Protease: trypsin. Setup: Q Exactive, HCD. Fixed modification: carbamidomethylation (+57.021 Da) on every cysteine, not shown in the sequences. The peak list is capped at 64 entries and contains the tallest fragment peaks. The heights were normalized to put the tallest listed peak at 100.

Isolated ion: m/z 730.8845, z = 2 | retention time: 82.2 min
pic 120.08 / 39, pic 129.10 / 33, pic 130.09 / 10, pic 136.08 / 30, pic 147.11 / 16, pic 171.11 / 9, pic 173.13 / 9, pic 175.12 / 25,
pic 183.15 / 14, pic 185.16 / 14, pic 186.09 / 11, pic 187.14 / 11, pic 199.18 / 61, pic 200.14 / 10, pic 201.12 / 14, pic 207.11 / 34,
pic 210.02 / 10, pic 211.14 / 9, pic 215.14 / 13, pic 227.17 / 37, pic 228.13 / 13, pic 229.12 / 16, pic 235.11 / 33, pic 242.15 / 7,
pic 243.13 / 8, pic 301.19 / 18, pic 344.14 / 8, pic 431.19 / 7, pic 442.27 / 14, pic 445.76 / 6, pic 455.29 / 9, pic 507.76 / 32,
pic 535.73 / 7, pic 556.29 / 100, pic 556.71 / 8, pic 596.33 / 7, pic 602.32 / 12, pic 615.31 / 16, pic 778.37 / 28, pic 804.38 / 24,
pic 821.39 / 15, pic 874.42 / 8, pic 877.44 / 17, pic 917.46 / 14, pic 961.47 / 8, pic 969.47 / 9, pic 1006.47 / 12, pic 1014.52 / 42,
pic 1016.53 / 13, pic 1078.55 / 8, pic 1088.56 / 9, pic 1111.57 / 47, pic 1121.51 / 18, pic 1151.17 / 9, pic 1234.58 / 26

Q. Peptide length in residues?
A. It contains 13 residues.

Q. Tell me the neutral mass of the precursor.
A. The expression (m/z − 1.00728) × 2 evaluates to 1459.754 Da.

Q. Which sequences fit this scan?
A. LIIDEVYANEGPK (0.99)

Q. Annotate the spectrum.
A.
ion	m/z
y1-18	129.10
y1-17	130.09
Imm-Y	136.08
y1	147.11
a2	199.18
b2	227.17
y3	301.19
int DEV	344.14
b4	455.29
y6	615.31
y7	778.37
y8	877.44
y9	1006.47
b9-17	1014.52
y10	1121.51
y11	1234.58

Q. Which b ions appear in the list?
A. b2 and b4.

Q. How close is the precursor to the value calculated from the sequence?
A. Error -1.0 ppm vs. calculated m/z 730.8852.